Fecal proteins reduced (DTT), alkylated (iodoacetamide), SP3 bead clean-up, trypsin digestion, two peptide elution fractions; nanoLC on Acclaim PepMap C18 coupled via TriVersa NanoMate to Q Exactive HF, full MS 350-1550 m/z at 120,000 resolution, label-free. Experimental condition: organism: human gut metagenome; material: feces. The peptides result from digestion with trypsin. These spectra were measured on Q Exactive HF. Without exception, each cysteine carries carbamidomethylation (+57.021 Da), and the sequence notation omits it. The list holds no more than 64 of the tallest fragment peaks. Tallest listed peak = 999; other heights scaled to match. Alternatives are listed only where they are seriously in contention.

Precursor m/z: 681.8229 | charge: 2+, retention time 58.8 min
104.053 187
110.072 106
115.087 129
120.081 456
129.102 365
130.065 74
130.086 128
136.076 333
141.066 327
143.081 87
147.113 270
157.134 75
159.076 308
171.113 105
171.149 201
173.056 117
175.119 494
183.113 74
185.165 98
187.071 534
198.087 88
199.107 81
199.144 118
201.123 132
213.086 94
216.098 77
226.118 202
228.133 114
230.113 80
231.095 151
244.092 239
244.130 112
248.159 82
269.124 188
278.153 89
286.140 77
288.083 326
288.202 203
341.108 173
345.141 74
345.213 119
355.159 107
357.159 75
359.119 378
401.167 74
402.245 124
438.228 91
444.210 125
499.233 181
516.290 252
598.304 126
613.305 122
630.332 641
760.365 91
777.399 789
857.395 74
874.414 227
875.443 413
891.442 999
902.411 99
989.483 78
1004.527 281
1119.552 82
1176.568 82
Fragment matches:
- 175.119: y1
- 288.202: y2
- 402.245: y3
- 516.290: y4
- 630.332: y5
- 777.399: y6
- 891.442: y7
- 1004.527: y8
- 1119.552: y9
- 1176.568: y10
- 187.071: b2
- 244.092: b3
- 359.119: b4
- 613.305: y5-NH3
- 874.414: y7-NH3
- 341.108: b4-H2O
- 159.076: a2
- 216.098: a3
- 173.056: internal-DG
- 228.133: internal-LN
- 286.140: internal-GDL
- 288.083: internal-DGD
- 401.167: internal-DGDL
- 120.081: imm(F)
Best hit: ADGDLNFNNNLR
P(correct): 99%
Modified residues: none
Intensity explained: 56%
Backbone bonds with an ion: 10 of 11
Neutral mass: 1361.631 Da